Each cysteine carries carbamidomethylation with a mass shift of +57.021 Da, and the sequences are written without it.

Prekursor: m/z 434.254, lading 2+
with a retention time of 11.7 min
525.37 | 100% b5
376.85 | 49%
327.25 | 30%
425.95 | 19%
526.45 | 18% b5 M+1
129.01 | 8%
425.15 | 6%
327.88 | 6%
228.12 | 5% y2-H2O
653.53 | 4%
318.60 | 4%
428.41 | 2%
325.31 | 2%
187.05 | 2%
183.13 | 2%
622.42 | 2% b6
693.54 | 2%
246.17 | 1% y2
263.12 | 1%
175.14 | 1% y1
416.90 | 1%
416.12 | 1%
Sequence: QPVSLPAR
Confidence: 35%
Also possible: KPGPLEAR 20%; PKEAPVAR 5%
The evidence is split between these peptides.
Observed mass: 866.493 Da

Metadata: Digestion of the proteins employed trypsin. Run on LTQ Orbitrap, fragmented with CID. Low-resolution MS/MS; allow 0.5 m/z on fragment masses.